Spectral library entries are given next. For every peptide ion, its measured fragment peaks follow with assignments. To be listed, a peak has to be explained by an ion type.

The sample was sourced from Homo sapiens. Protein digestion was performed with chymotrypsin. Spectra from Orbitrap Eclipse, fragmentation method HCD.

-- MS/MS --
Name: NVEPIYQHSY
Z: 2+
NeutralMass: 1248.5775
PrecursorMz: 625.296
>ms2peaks
m/z: 136.076 Int.: 13.9 immonium Y
m/z: 182.081 Int.: 16.3 y1
m/z: 186.123 Int.: 100.0 a2
m/z: 197.092 Int.: 9.6 b2-17
m/z: 214.118 Int.: 42.8 b2
m/z: 343.162 Int.: 20.6 b3
m/z: 406.174 Int.: 33.3 y3
m/z: 454.220 Int.: 12.7 y7^2
m/z: 502.268 Int.: 11.1 int. PIYQ
m/z: 516.224 Int.: 8.0 y4-18
m/z: 517.211 Int.: 8.5 y4-17
m/z: 534.231 Int.: 9.8 y4
m/z: 639.323 Int.: 10.9 int. PIYQH
m/z: 697.296 Int.: 18.2 y5
m/z: 726.354 Int.: 10.1 int. PIYQHS
m/z: 810.378 Int.: 10.6 y6
m/z: 889.414 Int.: 8.6 y7-18
m/z: 907.433 Int.: 65.0 y7
m/z: 1018.464 Int.: 25.8 y8-18
m/z: 1036.484 Int.: 15.5 y8
Posterior probability: 99%

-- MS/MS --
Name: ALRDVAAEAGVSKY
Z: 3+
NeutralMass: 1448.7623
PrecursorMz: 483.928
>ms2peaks
m/z: 136.075 Int.: 46.3 immonium Y
m/z: 157.133 Int.: 55.0 a2
m/z: 182.081 Int.: 47.8 y1
m/z: 185.128 Int.: 19.9 b2
m/z: 310.176 Int.: 20.8 y2
m/z: 397.209 Int.: 39.5 y3
m/z: 456.250 Int.: 18.2 b4
m/z: 553.298 Int.: 43.9 y5
m/z: 555.321 Int.: 22.5 b5
m/z: 606.326 Int.: 13.6 y6-18
m/z: 624.334 Int.: 100.0 y6
m/z: 626.362 Int.: 61.2 b6
m/z: 669.400 Int.: 18.4 a7
m/z: 697.399 Int.: 62.5 b7
m/z: 798.441 Int.: 16.5 a8
m/z: 826.440 Int.: 51.8 b8
Posterior probability: 99%

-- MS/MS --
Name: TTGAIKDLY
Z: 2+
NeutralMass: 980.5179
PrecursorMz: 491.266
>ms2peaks
m/z: 136.076 Int.: 28.7 immonium Y
m/z: 175.108 Int.: 100.0 a2
m/z: 182.081 Int.: 49.9 y1
m/z: 185.092 Int.: 18.1 b2-18
m/z: 203.103 Int.: 49.5 b2
m/z: 230.114 Int.: 8.4 int. TGA
m/z: 242.114 Int.: 20.2 b3-18
m/z: 242.150 Int.: 6.5 int. GAI
m/z: 295.165 Int.: 5.9 y2
m/z: 303.167 Int.: 6.4 a4
m/z: 331.161 Int.: 6.3 b4
m/z: 357.214 Int.: 27.1 int. IKD
m/z: 370.246 Int.: 6.8 int. GAIK
m/z: 428.251 Int.: 7.1 int. AIKD
m/z: 470.299 Int.: 10.8 int. IKDL
m/z: 538.288 Int.: 56.4 y4
m/z: 651.372 Int.: 27.9 y5
m/z: 687.370 Int.: 19.8 b7
m/z: 722.408 Int.: 10.9 y6
m/z: 761.417 Int.: 7.4 y7-18
m/z: 772.460 Int.: 6.0 a8
m/z: 779.430 Int.: 63.9 y7
m/z: 800.448 Int.: 13.2 b8
m/z: 880.479 Int.: 7.9 y8
Posterior probability: 99%

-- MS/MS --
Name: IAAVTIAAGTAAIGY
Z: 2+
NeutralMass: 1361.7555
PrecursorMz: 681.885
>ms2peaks
m/z: 136.075 Int.: 55.4 immonium Y
m/z: 157.133 Int.: 41.4 a2
m/z: 171.112 Int.: 18.0 int. AV
m/z: 173.128 Int.: 22.7 int. VT-28
m/z: 182.081 Int.: 98.5 y1
m/z: 185.128 Int.: 43.2 b2
m/z: 201.123 Int.: 24.6 int. VT
m/z: 215.139 Int.: 17.5 int. TI
m/z: 239.102 Int.: 100.0 y2
m/z: 256.165 Int.: 58.6 b3
m/z: 301.150 Int.: 20.9 int. AAGT
m/z: 327.238 Int.: 16.1 a4
m/z: 352.186 Int.: 22.9 y3
m/z: 355.236 Int.: 15.5 b4
m/z: 357.213 Int.: 12.2 int. TIAA
m/z: 438.272 Int.: 36.7 b5-18
m/z: 456.284 Int.: 32.9 b5
m/z: 551.359 Int.: 13.5 b6-18
m/z: 569.367 Int.: 15.6 b6
m/z: 622.388 Int.: 12.1 b7-18
m/z: 711.441 Int.: 17.6 b8
m/z: 851.499 Int.: 39.7 b10-18
m/z: 869.502 Int.: 17.6 b10
m/z: 922.534 Int.: 32.0 b11-18
m/z: 993.576 Int.: 17.8 b12-18
m/z: 1011.591 Int.: 15.4 b12
Posterior probability: 99%

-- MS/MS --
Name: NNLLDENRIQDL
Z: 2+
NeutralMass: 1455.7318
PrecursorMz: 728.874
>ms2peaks
m/z: 132.102 Int.: 9.0 y1
m/z: 212.067 Int.: 21.0 b2-17
m/z: 229.093 Int.: 77.2 b2
m/z: 229.118 Int.: 9.9 y2-18
m/z: 242.150 Int.: 9.4 int. IQ
m/z: 244.093 Int.: 10.5 int. EN
m/z: 325.151 Int.: 12.2 b3-17
m/z: 342.177 Int.: 50.3 b3
m/z: 357.177 Int.: 16.8 y3-18
m/z: 758.415 Int.: 18.7 y6
m/z: 869.451 Int.: 11.1 y7-18
m/z: 887.456 Int.: 22.0 y7
m/z: 969.472 Int.: 14.9 b8
m/z: 984.479 Int.: 16.7 y8-18
m/z: 985.460 Int.: 11.2 y8-17
m/z: 1002.484 Int.: 96.1 y8
m/z: 1082.565 Int.: 9.2 b9
m/z: 1115.569 Int.: 100.0 y9
m/z: 1228.648 Int.: 31.3 y10
Posterior probability: 99%